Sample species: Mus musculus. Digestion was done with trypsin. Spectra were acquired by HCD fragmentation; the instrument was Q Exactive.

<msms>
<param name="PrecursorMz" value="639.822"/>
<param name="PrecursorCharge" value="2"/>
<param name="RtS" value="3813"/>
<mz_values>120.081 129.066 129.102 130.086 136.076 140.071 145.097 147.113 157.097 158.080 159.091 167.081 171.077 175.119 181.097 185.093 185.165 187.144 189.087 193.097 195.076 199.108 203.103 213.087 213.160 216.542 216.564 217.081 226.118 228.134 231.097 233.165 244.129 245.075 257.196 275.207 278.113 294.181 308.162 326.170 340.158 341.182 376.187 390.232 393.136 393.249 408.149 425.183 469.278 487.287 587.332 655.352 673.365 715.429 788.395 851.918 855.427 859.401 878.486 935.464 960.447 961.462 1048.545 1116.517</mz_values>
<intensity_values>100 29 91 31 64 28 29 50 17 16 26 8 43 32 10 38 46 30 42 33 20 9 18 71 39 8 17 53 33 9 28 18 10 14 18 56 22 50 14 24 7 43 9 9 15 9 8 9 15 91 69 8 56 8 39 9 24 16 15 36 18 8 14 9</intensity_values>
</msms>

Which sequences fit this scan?
1. ETLFDWPDKK - 99%

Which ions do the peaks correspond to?
120.081 [Imm-F], 129.102 [y1-H2O+], 130.086 [y1-NH3+], 147.113 [y1+], 159.091 [Imm-W], 203.103 [a2+], 213.087 [b2-H2O+], 231.097 [b2+], 257.196 [y2-H2O+], 275.207 [y2+], 326.170 [b3-H2O+], 341.182 [internal-PDK], 376.187 [internal-LFD], 390.232 [y3+], 469.278 [y4-H2O+], 487.287 [y4+], 655.352 [y5-H2O+], 673.365 [y5+], 788.395 [y6+], 935.464 [y7+], 1048.545 [y8+]

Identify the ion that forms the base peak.
m/z 120.081, ion Imm-F, the immonium ion of phenylalanine.